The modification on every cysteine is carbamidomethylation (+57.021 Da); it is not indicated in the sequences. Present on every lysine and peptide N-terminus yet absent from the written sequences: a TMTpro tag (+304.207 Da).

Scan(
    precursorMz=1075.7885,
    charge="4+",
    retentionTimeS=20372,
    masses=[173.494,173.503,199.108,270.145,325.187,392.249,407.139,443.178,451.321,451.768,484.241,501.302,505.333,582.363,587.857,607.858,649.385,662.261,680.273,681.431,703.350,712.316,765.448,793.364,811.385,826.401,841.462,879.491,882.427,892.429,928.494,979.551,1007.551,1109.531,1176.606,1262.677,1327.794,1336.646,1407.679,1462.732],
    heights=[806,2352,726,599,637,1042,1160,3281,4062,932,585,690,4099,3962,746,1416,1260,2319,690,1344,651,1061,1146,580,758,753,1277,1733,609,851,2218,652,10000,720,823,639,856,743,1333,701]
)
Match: SLPYNQPGTCYTLVALPTEDPTAVACTFSCVMK [high, 90%]
Mods: only the fixed ones; Molecular formula: C177[13C]14H301N41[15N]4O58S4; Theoretical neutral mass: 4299.1221 Da; Intensity explained: 68%; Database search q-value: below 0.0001; Organism: Mus musculus; Residues the ladder does not order: P3-Y4, P7-T9, C10-L16, P17-V24, T27-F28
Ion assignments: y1 = 451.321 | y2 = 582.363 | y3 = 681.431 | y4 = 841.462 | y5 = 928.494 | y7 = 1176.606 | y8 = 1336.646 | y9 = 1407.679 | y17^2+ = 1109.531 | b1 = 392.249 | b2 = 505.333 | b4 = 765.448 | b5 = 879.491 | b6 = 1007.551 | b9 = 1262.677 | a6 = 979.551 | int PT = 199.108 | int PTA = 270.145 | int PTED = 443.178 | int PGTCYT = 680.273

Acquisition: Sample origin: Mus musculus. Proteins were digested with trypsin. The spectra come from Orbitrap Fusion, and fragmentation was by HCD.